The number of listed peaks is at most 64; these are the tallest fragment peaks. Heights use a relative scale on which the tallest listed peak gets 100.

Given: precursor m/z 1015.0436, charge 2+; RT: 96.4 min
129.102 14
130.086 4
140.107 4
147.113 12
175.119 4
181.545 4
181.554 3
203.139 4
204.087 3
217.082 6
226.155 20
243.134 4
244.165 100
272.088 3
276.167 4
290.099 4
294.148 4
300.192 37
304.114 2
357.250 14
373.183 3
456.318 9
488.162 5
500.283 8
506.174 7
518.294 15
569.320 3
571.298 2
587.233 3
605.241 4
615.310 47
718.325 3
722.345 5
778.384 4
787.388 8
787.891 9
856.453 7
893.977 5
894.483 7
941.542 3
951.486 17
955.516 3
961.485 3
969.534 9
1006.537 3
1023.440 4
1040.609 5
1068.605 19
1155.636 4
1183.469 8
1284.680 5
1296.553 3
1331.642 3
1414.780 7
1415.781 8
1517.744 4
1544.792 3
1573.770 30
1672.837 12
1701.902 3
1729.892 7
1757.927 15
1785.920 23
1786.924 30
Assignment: IETRDGK[Propionyl]LVSESSDVLPK, probability 90%
Mods: propionylation on K7 | Theoretical neutral mass: 2028.0739 Da | Share of listed intensity explained: 80% | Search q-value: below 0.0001 | Protein: Keratin, type II cytoskeletal 8 (KRT8, P05787) | Position in protein: 466-483 | Neutral mass: 2028.073 Da | Residues the ladder does not order: I1-E2, T3-R4, G6-K7, S12-D14
Fragment annotation: 129.102 -> y1-H2O, 130.086 -> y1-NH3, 147.113 -> y1, 217.082 -> int(SE), 226.155 -> y2-H2O, 243.134 -> b2, 244.165 -> y2, 272.088 -> int(SSD-H2O), 290.099 -> int(SSD), 300.192 -> int(LVS), 304.114 -> int(SES), 357.250 -> y3, 373.183 -> int(TRD), 456.318 -> y4, 500.283 -> b4, 569.320 -> b10-H2O²⁺, 615.310 -> b5, 778.384 -> b14-H2O²⁺, 787.388 -> b14²⁺, 787.891 -> b14²⁺ iso1, 856.453 -> b7, 893.977 -> y16²⁺, 894.483 -> y16²⁺ iso1, 941.542 -> a8, 961.485 -> y9, 969.534 -> b8, 1006.537 -> parent-NH3²⁺, 1040.609 -> a9, 1068.605 -> b9, 1155.636 -> b10, 1284.680 -> b11, 1414.780 -> y13, 1415.781 -> y13 iso1, 1573.770 -> b14, 1672.837 -> b15, 1757.927 -> a16, 1785.920 -> b16, 1786.924 -> b16 iso1

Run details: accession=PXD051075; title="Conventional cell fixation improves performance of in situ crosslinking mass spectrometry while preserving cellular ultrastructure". Organisms in this study: Escherichia coli and Homo sapiens. Recorded for this sample: strain: A549; material: cells; treatment: 4% formaldehyde fixation; dose: 1 mM labeling reagent; time: 30 min labeling; medium: Ham's F-12K with 10% FBS. The protein sample was treated with trypsin for digestion. Fragmentation: HCD; instrument: Orbitrap Eclipse.